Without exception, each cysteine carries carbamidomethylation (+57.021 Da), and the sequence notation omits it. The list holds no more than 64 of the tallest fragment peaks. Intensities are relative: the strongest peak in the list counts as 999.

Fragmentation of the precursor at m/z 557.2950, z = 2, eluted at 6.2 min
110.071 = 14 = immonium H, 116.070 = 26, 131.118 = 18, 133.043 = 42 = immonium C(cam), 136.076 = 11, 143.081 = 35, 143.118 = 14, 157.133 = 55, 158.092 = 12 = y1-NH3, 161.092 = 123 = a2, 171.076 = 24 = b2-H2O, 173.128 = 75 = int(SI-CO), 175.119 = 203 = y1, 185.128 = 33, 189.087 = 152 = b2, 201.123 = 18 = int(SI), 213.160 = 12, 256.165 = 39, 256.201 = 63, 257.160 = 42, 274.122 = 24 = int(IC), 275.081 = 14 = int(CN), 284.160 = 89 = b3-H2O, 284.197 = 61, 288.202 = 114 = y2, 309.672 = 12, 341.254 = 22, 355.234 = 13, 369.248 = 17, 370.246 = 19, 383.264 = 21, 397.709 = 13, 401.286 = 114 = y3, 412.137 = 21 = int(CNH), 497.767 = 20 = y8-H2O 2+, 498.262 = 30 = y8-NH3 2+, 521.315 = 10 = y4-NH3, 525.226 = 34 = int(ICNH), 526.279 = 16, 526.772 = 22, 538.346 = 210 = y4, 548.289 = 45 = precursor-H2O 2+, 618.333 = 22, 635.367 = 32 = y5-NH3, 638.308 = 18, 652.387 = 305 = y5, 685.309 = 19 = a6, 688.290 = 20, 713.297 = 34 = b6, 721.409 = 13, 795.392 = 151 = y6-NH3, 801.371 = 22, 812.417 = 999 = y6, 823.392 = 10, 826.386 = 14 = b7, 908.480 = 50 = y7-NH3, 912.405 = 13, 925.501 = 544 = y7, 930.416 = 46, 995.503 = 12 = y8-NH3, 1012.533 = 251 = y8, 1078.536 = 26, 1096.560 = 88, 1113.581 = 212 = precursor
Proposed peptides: {"TSICNHLLR": 0.99}
Mods: only the fixed ones; Formula: C46H80N16O14S; Precursor error: -0.6 ppm; Cleavages seen: 8 of 8; Measured neutral mass: 1112.575 Da; Residues whose order the peaks leave open: none

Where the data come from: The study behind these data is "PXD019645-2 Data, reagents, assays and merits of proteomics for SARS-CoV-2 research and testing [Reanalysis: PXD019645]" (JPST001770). enzyme=trypsin. Recorded on Orbitrap Fusion Lumos.